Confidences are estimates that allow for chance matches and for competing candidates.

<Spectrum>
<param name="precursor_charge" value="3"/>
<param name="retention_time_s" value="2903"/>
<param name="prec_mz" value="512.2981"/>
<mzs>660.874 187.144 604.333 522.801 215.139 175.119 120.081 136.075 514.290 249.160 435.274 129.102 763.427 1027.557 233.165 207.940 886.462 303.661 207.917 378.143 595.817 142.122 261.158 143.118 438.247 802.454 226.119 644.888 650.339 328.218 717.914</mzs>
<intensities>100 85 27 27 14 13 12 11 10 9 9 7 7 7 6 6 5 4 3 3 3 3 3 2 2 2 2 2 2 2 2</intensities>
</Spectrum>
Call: TIIYPQLRDFIR (0.90)
Calculated monoisotopic mass: 1533.8667 Da; Error: +3.7 ppm; Explained intensity: 84%; Backbone bonds with an ion: 5 of 11; Residues whose order the peaks leave open: T1-I2, P5-D9, F10-I11
Peak assignments: 175.119 (y1) | 435.274 (y3) | 522.801 (y8^2) | 604.333 (y9^2) | 660.874 (y10^2) | 215.139 (b2) | 802.454 (y6-17) | 514.290 (y8-17^2) | 595.817 (y9-17^2) | 187.144 (a2) | 226.119 (internal-PQ) | 233.165 (internal-FI-28) | 261.158 (internal-FI) | 120.081 (Imm-F) | 136.075 (Imm-Y)

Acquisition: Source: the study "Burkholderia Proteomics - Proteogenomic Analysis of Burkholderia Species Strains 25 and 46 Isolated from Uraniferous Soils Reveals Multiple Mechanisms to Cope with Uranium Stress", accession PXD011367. Species sampled: Burkholderia sp. H5.7(2011). Sample conditions: strain: SRS-46; genome: SAMN08567954; material: cells; treatment: uranyl nitrate; dose: 1000 µM uranium; time: 1 day; medium: 4 M medium with 0.04% yeast extract. The protease used was trypsin. Acquisition was done on Q Exactive.